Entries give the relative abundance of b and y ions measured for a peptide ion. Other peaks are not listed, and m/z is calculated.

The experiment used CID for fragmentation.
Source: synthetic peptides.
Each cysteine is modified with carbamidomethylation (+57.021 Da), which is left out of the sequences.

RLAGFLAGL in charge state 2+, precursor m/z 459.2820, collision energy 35
(132.102, 5) "y1"
(189.123, 44) "y2"
(260.160, 20) "y3"
(270.192, 2) "b2"
(329.705, 2) "b6(2+)"
(341.230, 3) "b3"
(365.224, 22) "b7(2+)"
(373.245, 18) "y4"
(393.735, 71) "b8(2+)"
(398.251, 3) "b4"
(520.313, 1) "y5"
(545.319, 24) "b5"
(577.334, 2) "y6"
(648.372, 3) "y7"
(658.404, 44) "b6"
(729.441, 100) "b7"
(786.462, 62) "b8"

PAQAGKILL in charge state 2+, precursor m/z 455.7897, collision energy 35
(132.102, 9) "y1"
(169.097, 27) "b2"
(243.686, 3) "y4(2+)"
(245.186, 23) "y2"
(272.197, 1) "y5(2+)"
(277.158, 11) "b6(2+)"
(297.156, 60) "b3"
(307.715, 7) "y6(2+)"
(333.700, 11) "b7(2+)"
(358.270, 7) "y3"
(368.193, 49) "b4"
(371.745, 9) "y7(2+)"
(390.242, 100) "b8(2+)"
(407.263, 10) "y8(2+)"
(425.214, 15) "b5"
(486.365, 4) "y4"
(543.386, 48) "y5"
(553.309, 28) "b6"
(614.424, 63) "y6"
(666.393, 41) "b7"
(742.482, 51) "y7"
(779.477, 46) "b8"
(813.519, 19) "y8"

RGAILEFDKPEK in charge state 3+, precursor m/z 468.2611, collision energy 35
(143.087, 7) "b3(2+)"
(147.113, 14) "y1"
(199.629, 10) "b4(2+)"
(251.155, 17) "y4(2+)"
(285.167, 10) "b3"
(308.669, 3) "y5(2+)"
(320.692, 7) "b6(2+)"
(373.208, 48) "y3"
(382.203, 59) "y6(2+)"
(394.227, 14) "b7(2+)"
(398.251, 86) "b4"
(446.724, 34) "y7(2+)"
(451.740, 17) "b8(2+)"
(501.303, 21) "y4"
(503.266, 10) "y8(2+)"
(511.335, 97) "b5"
(559.808, 3) "y9(2+)"
(595.327, 14) "y10(2+)"
(616.330, 45) "y5"
(623.838, 3) "y11(2+)"
(628.835, 48) "b11(2+)"
(640.378, 100) "b6"
(763.398, 55) "y6"
(787.446, 34) "b7"
(892.441, 17) "y7"
(902.473, 24) "b8"

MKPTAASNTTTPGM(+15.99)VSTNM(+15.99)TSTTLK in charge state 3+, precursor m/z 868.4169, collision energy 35
(260.197, 3) "y2"
(361.245, 2) "y3"
(401.200, 2) "b8(2+)"
(451.724, 2) "b9(2+)"
(456.229, 1) "y8(2+)"
(462.292, 1) "y4"
(502.247, 2) "b10(2+)"
(506.753, 2) "y9(2+)"
(549.324, 4) "y5"
(550.269, 2) "y10(2+)"
(552.771, 3) "b11(2+)"
(600.317, 9) "b6"
(601.298, 4) "b12(2+)"
(629.808, 5) "b13(2+)"
(650.372, 6) "y6"
(673.321, 4) "y12(2+)"
(687.349, 3) "b7"
(701.831, 2) "y13(2+)"
(703.326, 8) "b14(2+)"
(750.358, 100) "y14(2+)"
(752.860, 10) "b15(2+)"
(796.376, 6) "b16(2+)"
(797.407, 5) "y7"
(800.881, 5) "y15(2+)"
(801.392, 20) "b8"
(846.900, 11) "b17(2+)"
(851.405, 42) "y16(2+)"
(902.440, 8) "b9"
(903.922, 3) "b18(2+)"
(911.450, 9) "y8"
(958.951, 4) "y18(2+)"
(1002.467, 5) "y19(2+)"
(1003.488, 9) "b10"
(1012.498, 11) "y9"
(1037.985, 3) "y20(2+)"
(1071.479, 2) "b21(2+)"
(1073.504, 2) "y21(2+)"
(1099.530, 34) "y10"
(1104.535, 41) "b11"
(1124.028, 1) "y22(2+)"
(1172.554, 24) "y23(2+)"
(1198.598, 8) "y11"
(1201.588, 3) "b12"
(1229.069, 4) "b24(2+)"
(1236.601, 2) "y24(2+)"
(1345.634, 1) "y12"
(1499.708, 6) "y14"
(1504.713, 1) "b15"

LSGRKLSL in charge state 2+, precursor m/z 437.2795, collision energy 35
(132.102, 1) "y1"
(201.123, 8) "b2"
(219.134, 12) "y2"
(328.216, 15) "b6(2+)"
(337.221, 9) "y6(2+)"
(371.732, 31) "b7(2+)"
(380.737, 100) "y7(2+)"
(414.246, 7) "b4"
(460.313, 1) "y4"
(542.341, 14) "b5"
(655.425, 21) "b6"
(673.436, 14) "y6"
(742.457, 5) "b7"
(760.468, 14) "y7"

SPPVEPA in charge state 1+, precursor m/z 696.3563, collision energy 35
(282.145, 2) "b3"
(316.150, 2) "y3"
(381.213, 4) "b4"
(510.256, 100) "b5"
(512.271, 7) "y5"
(607.309, 2) "b6"
(609.324, 2) "y6"

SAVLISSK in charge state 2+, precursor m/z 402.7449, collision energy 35
(159.076, 29) "b2"
(234.145, 4) "y2"
(258.145, 30) "b3"
(274.176, 2) "y5(2+)"
(321.177, 16) "y3"
(323.710, 26) "y6(2+)"
(359.229, 2) "y7(2+)"
(371.229, 19) "b4"
(434.261, 31) "y4"
(484.313, 11) "b5"
(547.345, 65) "y5"
(571.345, 4) "b6"
(646.413, 100) "y6"
(717.451, 1) "y7"

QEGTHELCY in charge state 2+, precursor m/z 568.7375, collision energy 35
(182.081, 33) "y1"
(258.108, 7) "b2"
(342.112, 90) "y2"
(398.185, 17) "b7(2+)"
(416.178, 1) "b4"
(440.187, 6) "y7(2+)"
(455.196, 21) "y3"
(478.201, 100) "b8(2+)"
(504.708, 1) "y8(2+)"
(553.237, 6) "b5"
(584.238, 3) "y4"
(682.279, 7) "b6"
(721.297, 4) "y5"
(795.363, 39) "b7"
(822.345, 2) "y6"
(879.367, 23) "y7"
(955.394, 12) "b8"